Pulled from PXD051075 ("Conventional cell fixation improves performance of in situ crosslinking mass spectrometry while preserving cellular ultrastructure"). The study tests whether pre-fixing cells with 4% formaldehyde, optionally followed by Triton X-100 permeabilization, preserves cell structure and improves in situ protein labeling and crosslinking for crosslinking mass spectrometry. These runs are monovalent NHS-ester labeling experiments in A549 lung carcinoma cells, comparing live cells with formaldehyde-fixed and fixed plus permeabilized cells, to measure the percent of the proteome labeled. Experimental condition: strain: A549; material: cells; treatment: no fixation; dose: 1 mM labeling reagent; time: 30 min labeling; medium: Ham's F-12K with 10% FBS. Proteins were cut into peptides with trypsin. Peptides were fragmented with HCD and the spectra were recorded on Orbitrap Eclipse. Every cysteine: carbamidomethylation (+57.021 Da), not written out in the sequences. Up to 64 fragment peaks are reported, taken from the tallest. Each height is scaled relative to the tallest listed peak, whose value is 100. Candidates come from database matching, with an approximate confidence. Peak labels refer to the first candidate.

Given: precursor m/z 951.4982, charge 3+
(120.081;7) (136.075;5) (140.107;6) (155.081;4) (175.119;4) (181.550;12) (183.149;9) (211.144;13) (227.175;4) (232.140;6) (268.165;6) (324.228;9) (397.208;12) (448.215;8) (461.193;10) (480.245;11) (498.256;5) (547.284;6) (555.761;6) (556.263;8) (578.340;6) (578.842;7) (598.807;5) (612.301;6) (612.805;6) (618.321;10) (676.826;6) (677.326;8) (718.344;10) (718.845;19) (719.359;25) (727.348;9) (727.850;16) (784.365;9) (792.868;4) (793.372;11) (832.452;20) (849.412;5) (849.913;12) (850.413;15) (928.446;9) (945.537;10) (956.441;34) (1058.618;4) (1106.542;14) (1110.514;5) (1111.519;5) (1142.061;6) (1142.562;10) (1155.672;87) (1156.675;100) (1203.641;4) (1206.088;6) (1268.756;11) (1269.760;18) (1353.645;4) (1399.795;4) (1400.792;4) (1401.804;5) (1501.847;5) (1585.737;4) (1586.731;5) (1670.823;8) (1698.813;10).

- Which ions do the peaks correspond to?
  175.119 -> y1 | 232.140 -> y2 | 448.215 -> y4 | 547.284 -> y5 | 618.321 -> y6 | 832.452 -> y8 | 945.537 -> y9 | 1058.618 -> y10 | 1155.672 -> y11 | 578.340 -> y11^2 | 1268.756 -> y12 | 1399.795 -> y13 | 461.193 -> b4 | 956.441 -> b9 | 1110.514 -> b11 | 555.761 -> b11^2 | 612.301 -> b12^2 | 676.826 -> b13^2 | 727.348 -> b14^2 | 792.868 -> b15^2 | 849.412 -> b16^2 | 718.344 -> b14-H2O^2 | 928.446 -> a9 | 155.081 -> internal PG | 183.149 -> internal LP-CO | 211.144 -> internal LP | 227.175 -> internal LL | 268.165 -> internal PGL | 324.228 -> internal LPL | 397.208 -> internal PGLE | 498.256 -> internal PGLET | 120.081 -> F immonium | 556.263 -> b11^2 isotope | 578.842 -> y11^2 isotope | 612.805 -> b12^2 isotope | 677.326 -> b13^2 isotope | 727.850 -> b14^2 isotope | 1111.519 -> b11 isotope | 1156.675 -> y11 isotope | 1400.792 -> y13 isotope | 1401.804 -> y13 2nd isotope

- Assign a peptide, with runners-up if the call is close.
    CGSRPPPGFPGLETMLPLLLTAVSEGR: 99%

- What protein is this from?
  Multifunctional protein CAD (CAD, P27708, Homo sapiens), residues 1696 to 1722.

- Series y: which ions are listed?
  y1, y2, y4, y5, y6, y8, y9, y10, y11, y12 and y13.

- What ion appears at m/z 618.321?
  You are looking at y6 at m/z 618.321, which corresponds to the last 6 residues (AVSEGR), charge 1+.

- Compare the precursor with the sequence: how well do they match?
  +0.1 ppm, based on a calculated m/z of 951.4981.